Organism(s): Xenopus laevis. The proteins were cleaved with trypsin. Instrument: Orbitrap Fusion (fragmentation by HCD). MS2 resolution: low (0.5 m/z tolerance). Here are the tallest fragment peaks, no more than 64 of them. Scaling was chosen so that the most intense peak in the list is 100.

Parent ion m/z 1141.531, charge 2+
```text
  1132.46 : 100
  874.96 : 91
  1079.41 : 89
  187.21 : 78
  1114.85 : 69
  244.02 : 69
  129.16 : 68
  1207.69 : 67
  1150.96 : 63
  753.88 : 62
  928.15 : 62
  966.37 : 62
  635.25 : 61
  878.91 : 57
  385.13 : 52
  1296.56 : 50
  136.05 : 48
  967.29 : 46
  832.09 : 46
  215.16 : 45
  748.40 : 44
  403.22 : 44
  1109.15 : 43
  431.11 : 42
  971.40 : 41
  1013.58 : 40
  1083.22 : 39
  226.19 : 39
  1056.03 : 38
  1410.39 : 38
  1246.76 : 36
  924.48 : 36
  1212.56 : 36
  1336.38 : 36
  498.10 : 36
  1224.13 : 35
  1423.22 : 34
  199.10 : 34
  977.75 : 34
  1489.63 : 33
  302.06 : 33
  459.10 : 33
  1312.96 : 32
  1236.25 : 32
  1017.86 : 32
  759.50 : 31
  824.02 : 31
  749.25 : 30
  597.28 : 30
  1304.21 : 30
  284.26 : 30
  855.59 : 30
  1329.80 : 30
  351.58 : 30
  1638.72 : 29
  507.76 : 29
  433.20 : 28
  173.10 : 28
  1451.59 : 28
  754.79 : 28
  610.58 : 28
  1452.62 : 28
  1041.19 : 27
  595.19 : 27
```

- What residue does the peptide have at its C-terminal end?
  The residue is lysine (K).

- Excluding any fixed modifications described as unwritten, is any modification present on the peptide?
  No modifications to list.

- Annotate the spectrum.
  433.20 y4+, 635.25 y6+, 748.40 y7+, 966.37 y9+, 1079.41 y10+, 1207.69 y12+, 1336.38 y13+, 1451.59 y14+, 215.16 b2+, 403.22 b4+, 129.16 y1-H2O+, 595.19 y12-H2O++, 385.13 b4-H2O+, 187.21 a2+, 967.29 y9+ isotope, 1452.62 y14+ isotope

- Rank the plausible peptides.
  1) TIMGLEGEDEGAISMISDNTAK, near certain, 99%

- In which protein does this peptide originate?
  Sec1 family domain-containing protein 1 (scfd1.L, Q6GN05), residues 350 to 371.

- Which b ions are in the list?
  b2 and b4.

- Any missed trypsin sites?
  No site was missed.

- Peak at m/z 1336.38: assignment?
  Assignment for m/z 1336.38: y13+, i.e. the last 13 residues (EGAISMISDNTAK), charge 1+.